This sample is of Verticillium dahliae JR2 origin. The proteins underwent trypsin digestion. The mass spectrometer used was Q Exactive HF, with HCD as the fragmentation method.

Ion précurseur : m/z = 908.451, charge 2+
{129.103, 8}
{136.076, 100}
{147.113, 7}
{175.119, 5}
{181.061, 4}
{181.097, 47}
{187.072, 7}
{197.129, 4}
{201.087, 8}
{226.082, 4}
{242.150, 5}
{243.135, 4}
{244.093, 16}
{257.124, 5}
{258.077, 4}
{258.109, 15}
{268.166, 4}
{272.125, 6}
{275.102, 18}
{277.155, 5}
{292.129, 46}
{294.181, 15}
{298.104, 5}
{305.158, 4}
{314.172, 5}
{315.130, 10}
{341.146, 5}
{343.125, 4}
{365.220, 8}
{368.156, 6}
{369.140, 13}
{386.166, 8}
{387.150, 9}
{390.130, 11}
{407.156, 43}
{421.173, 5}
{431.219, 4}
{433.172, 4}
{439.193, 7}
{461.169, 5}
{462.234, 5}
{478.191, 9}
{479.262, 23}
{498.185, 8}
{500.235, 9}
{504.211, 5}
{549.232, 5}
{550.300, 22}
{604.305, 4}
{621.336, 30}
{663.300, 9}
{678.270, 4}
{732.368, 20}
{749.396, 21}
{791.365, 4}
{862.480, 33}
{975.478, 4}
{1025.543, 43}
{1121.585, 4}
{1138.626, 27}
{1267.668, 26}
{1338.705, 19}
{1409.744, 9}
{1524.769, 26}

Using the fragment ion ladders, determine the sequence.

The precursor ion (m/z 908.451, charge 2+) has a neutral mass of 1814.887 Da.

We read the y series from the C-terminus, starting from water plus a proton (19.018):
y1 147.113: +128.095 = K
y2 294.181: +147.068 = F
y3 365.220: +71.039 = A
y4 479.262: +114.042 = N
y5 550.300: +71.038 = A
y6 621.336: +71.036 = A
y7 749.396: +128.060 = Q
y8 862.480: +113.084 = L/I
y9 1025.543: +163.063 = Y
y10 1138.626: +113.083 = L/I
y11 1267.668: +129.042 = E
y12 1338.705: +71.037 = A
y13 1409.744: +71.039 = A
y14 1524.769: +115.025 = D
How far from the last y ion to MH+? 291.13 = maybe Q + Y; order not shown

Take a proton (1.007) as the start and read the b series from the N-terminus:
b2 292.129: +291.122 = maybe Q + Y; order not shown
b3 407.156: +115.027 = D
b4 478.191: +71.035 = A
b5 549.232: +71.041 = A
b6 678.270: +129.038 = E
b7 791.365: +113.095 = L/I

What the steps support is <gap 291.122>DAAELYLQAANAFK; they leave the rest open. Read L as L or I.

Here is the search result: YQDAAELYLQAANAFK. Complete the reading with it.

YQ accounts for the 291.122 gap (calc. 291.122).
Its calculated mass is 1814.884 Da, and the precursor gives 1814.887.

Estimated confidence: 0.99
Identified fragments: 129.103 -> y1-H2O, 136.076 -> imm Y, 147.113 -> y1, 187.072 -> int(DA), 201.087 -> int(AE), 242.150 -> int(LQ), 243.135 -> int(EL), 244.093 -> int(QD), 257.124 -> int(AAN), 258.109 -> int(DAA), 272.125 -> int(AAE), 275.102 -> b2-NH3, 277.155 -> y2-NH3, 292.129 -> b2, 294.181 -> y2, 314.172 -> int(AEL), 315.130 -> int(QDA), 365.220 -> y3, 386.166 -> int(QDAA), 387.150 -> int(DAAE), 390.130 -> b3-NH3, 407.156 -> b3, 461.169 -> b4-NH3, 462.234 -> y4-NH3, 478.191 -> b4, 479.262 -> y4, 549.232 -> b5, 550.300 -> y5, 604.305 -> y6-NH3, 621.336 -> y6, 678.270 -> b6, 732.368 -> y7-NH3, 749.396 -> y7, 791.365 -> b7, 862.480 -> y8, 1025.543 -> y9, 1138.626 -> y10, 1267.668 -> y11, 1338.705 -> y12, 1409.744 -> y13, 1524.769 -> y14